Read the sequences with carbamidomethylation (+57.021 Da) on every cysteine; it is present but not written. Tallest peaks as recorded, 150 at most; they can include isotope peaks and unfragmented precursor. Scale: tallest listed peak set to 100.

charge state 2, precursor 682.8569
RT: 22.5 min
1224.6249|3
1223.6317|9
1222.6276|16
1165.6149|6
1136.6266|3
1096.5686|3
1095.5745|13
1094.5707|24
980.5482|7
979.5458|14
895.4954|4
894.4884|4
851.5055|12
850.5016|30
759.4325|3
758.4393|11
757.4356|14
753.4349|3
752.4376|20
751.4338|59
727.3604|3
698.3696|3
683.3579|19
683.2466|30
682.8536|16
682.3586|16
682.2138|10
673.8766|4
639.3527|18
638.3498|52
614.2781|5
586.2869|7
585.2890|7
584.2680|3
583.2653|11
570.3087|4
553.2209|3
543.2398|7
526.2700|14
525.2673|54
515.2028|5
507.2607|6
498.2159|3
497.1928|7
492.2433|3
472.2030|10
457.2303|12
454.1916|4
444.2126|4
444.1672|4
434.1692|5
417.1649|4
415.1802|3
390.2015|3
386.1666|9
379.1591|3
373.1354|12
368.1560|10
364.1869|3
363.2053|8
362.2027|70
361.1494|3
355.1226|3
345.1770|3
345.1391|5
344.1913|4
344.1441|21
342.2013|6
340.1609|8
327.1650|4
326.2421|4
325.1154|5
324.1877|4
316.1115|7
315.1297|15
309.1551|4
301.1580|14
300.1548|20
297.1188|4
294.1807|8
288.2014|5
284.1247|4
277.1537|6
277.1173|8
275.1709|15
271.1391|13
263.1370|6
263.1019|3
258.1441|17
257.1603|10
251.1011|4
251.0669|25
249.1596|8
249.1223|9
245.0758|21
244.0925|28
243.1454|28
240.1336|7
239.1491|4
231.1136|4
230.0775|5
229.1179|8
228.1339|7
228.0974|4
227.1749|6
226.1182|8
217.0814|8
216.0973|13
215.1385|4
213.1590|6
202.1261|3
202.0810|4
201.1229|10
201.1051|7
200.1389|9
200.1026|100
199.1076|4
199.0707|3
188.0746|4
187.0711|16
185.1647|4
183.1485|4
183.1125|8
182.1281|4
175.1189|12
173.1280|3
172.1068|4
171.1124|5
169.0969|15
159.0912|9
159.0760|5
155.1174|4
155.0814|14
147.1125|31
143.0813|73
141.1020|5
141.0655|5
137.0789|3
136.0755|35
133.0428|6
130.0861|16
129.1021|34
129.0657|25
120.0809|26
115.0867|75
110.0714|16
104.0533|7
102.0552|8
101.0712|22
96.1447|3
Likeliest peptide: AAGADEVILYSQK
Probability: 0.99
Modified residues: none
Bonds covered: 11 of 12
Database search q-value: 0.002
Observed mass: 1363.699 Da
Residues the ladder does not order: none
Ion assignments: Q immonium at 101.0712, E immonium at 102.0552, a2 at 115.0867, internal AG at 129.0657, y1-H2O at 129.1021, y1-NH3 at 130.0861, Y immonium at 136.0755, Y immonium 13C at 137.0789, b2 at 143.0813, y1 at 147.1125, internal AD-CO at 159.0760, a3 at 172.1068, internal VI-CO at 185.1647, internal AD at 187.0711, internal AD 13C at 188.0746, b3 at 200.1026, b3 13C at 201.1051, internal EV-CO at 201.1229, internal EV-CO 13C at 202.1261, internal VI at 213.1590, internal SQ at 216.0973, internal DE-CO at 217.0814, internal IL at 227.1749, internal EV at 229.1179, a4 at 243.1454, internal GAD at 244.0925, internal DE at 245.0758, internal LY-CO at 249.1596, internal YS at 251.1011, y2-H2O at 257.1603, y2-NH3 at 258.1441, b4 at 271.1391, y2 at 275.1709, internal LY at 277.1537, internal AGAD at 315.1297, internal ADE at 316.1115, internal VIL at 326.2421, internal EVI at 342.2013, internal DEV at 344.1441, y3-H2O at 344.1913, y3-NH3 at 345.1770, internal YSQ-H2O at 361.1494, y3 at 362.2027, y3 13C at 363.2053, internal LYS at 364.1869, b5-H2O at 368.1560, internal GADE at 373.1354, internal YSQ at 379.1591, b5 at 386.1666, internal ADEV at 415.1802, internal DEVI at 457.2303, internal LYSQ at 492.2433, b6-H2O at 497.1928, y4-H2O at 507.2607, y4 at 525.2673, y4 13C at 526.2700, b7 at 614.2781, y5 at 638.3498, y5 13C at 639.3527, precursor²⁺ at 682.8536, precursor²⁺ 13C at 683.3579, b8 at 727.3604, y6 at 751.4338, y6 13C at 752.4376, y6 13C2 at 753.4349, y7 at 850.5016, y7 13C at 851.5055, y8 at 979.5458, y8 13C at 980.5482, y9 at 1094.5707, y9 13C at 1095.5745, y9 13C2 at 1096.5686, y10 at 1165.6149, y11 at 1222.6276, y11 13C at 1223.6317, y11 13C2 at 1224.6249

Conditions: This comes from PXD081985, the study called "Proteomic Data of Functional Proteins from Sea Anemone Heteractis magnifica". Sample details: organism: Heteractis magnifica; material: tentacle tissue. Digest: trypsin. Peptides were fragmented with HCD and the spectra were recorded on Q Exactive.